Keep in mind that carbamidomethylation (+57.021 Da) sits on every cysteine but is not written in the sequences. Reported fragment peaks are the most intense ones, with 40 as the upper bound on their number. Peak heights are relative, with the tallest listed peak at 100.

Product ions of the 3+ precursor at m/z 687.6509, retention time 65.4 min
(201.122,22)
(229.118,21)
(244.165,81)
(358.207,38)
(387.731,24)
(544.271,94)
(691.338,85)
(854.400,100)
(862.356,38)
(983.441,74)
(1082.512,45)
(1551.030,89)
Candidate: TAQEAYESVVEYFGENPK, highly likely, 90%
Modified residues: none
Elemental formula: C92H133N21O33
Calculated mass: 2059.9375 Da
Cleavages seen: 7 of 17
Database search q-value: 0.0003
Order not shown by the fragments: T1-V9, G14-E15, P17-K18
Peaks accounted for:
- 244.165: y2
- 358.207: y3
- 544.271: y5
- 691.338: y6
- 854.400: y7
- 983.441: y8
- 1082.512: y9
- 862.356: b8-H2O
- 201.122: internal-VE-CO
- 229.118: internal-VE

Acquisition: Sample: Bos taurus. Digestion enzyme: trypsin. The measurements were made on Q Exactive.